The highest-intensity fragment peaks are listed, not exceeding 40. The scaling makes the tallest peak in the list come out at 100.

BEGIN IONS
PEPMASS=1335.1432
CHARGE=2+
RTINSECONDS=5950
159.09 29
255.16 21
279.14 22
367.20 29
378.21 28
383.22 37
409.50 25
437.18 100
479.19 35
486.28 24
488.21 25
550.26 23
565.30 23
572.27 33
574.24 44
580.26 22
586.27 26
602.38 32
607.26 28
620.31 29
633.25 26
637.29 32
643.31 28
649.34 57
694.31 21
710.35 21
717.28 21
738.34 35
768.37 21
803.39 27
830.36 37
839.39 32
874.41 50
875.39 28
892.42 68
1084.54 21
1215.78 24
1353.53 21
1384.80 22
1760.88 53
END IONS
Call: SYWLSTTAPLPM[+15.9949]MPVAEEEIKPY
Est. probability: 20%
Could also be: SYWLSTTAPLPMM[+15.9949]PVAEEEIKPY, 15%; SYWLSTTAPLPMMP[+15.9949]VAEEEIKPY, 5%; SYWLSTTAP[+15.9949]LPMMPVAEEEIKPY, 5%
Too few site-determining ions to place the modification firmly.
Peaks accounted for (first sequence):
159.09  W immonium
279.14  y2
437.18  b3
550.26  b4
586.27  int(PLPM[+15.9949]M)
637.29  b5
649.34  y5
738.34  b6
839.39  b7
892.42  b8-H2O

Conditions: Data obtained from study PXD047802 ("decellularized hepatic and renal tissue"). Species sampled: Mus musculus. Proteolytic enzyme: trypsin. The measurements were made on impact II.